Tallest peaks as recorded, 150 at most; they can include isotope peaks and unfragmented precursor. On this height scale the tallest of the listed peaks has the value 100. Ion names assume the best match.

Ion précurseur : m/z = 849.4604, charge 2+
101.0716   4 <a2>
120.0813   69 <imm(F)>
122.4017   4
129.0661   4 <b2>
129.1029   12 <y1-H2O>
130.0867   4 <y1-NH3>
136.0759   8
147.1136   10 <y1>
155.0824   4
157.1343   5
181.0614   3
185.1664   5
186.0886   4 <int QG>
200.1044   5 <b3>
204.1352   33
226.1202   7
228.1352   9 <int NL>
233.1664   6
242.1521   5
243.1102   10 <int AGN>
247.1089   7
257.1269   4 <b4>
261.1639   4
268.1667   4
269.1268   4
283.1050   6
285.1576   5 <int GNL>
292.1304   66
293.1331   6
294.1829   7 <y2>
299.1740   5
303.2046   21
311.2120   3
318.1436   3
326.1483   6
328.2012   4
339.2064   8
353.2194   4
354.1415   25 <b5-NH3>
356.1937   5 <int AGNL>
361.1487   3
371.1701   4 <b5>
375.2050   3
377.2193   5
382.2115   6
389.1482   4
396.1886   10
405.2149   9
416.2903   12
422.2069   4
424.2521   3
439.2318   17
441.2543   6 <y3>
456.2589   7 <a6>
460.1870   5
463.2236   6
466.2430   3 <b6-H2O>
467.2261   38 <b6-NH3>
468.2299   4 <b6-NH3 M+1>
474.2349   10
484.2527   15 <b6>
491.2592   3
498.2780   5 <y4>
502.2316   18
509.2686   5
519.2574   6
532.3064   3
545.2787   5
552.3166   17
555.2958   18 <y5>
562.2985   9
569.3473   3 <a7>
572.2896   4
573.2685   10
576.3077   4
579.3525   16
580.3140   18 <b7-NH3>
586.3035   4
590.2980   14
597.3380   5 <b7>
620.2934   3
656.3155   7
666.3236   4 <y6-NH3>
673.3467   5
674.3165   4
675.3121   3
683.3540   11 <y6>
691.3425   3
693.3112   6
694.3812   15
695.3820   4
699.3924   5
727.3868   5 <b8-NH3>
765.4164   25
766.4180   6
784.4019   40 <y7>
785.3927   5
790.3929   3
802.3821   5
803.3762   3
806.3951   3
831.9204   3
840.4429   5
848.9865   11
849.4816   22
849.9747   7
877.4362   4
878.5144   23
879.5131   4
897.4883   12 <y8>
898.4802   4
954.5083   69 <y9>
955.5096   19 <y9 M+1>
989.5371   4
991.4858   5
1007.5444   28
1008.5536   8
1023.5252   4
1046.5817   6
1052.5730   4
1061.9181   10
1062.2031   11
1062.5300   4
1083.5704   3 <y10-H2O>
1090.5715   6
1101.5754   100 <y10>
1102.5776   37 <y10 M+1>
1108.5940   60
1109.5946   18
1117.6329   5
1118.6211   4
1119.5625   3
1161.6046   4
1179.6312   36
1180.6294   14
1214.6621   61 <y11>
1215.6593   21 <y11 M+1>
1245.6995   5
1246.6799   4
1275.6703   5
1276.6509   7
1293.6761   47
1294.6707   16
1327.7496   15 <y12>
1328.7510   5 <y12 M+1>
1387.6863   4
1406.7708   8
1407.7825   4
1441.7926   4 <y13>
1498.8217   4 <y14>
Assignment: GAAGNLLFGITQGGFFK - 0.99
Elemental formula: C80H120N20O21
Share of listed intensity explained: 42%
From protein: Queuine tRNA-ribosyltransferase (tgt, Q72E53)
Organism: Nitratidesulfovibrio vulgaris
Measured neutral mass: 1696.906 Da
Order not shown by the fragments: G1-A2

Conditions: The study covers Nitratidesulfovibrio vulgaris str. Hildenborough and Methanococcus maripaludis S2. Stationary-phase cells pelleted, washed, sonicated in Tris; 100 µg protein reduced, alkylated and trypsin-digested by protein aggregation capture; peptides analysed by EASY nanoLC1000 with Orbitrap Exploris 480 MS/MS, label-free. Conditions of this sample: material: whole cells; medium: CCMA medium, anaerobic, 37 °C; time: stationary phase. The protease here was trypsin. The instrument in this experiment was Orbitrap Exploris 480; ions were fragmented by HCD.